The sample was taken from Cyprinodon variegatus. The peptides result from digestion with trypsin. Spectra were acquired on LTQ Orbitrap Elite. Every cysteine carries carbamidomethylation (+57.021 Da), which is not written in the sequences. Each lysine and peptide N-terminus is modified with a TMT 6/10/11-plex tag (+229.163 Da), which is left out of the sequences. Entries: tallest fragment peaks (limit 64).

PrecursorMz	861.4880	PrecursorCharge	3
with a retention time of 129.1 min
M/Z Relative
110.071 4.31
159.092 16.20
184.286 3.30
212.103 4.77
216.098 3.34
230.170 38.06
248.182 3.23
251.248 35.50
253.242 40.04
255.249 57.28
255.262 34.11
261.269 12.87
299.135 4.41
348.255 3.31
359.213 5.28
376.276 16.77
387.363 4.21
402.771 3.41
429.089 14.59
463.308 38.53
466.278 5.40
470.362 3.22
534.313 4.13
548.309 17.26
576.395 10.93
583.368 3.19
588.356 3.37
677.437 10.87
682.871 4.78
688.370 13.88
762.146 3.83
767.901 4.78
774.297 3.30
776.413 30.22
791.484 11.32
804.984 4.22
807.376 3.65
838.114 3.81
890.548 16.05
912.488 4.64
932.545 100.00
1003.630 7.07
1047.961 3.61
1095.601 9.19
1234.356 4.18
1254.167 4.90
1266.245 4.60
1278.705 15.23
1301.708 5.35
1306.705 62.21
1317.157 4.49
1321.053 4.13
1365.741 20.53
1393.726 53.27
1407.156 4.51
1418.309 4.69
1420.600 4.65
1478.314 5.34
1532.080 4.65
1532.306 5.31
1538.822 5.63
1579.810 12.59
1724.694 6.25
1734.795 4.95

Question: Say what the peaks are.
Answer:
- 376.276: y1
- 463.308: y2
- 576.395: y3
- 677.437: y4
- 791.484: y5
- 890.548: y6
- 1003.630: y7
- 359.213: b1
- 932.545: b4
- 1095.601: b5
- 548.309: b5++
- 1306.705: b7
- 1393.726: b8
- 1579.810: b9
- 688.370: b8-H2O++
- 1278.705: a7
- 1365.741: a8
- 212.103: internal-PN
- 216.098: internal-NT
- 299.135: internal-PNS
- 159.092: immonium W
- 230.170: intact tag

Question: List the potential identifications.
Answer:
#1 EKTDYPNSWLVNTISK, 99%

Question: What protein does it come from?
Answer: ATP binding cassette subfamily C member 2 (A0A3Q2CAE9), residues 329 to 344; it is shared, with other genes numbering 2.

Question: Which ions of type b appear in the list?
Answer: b1, b4, b5, b7, b8 and b9.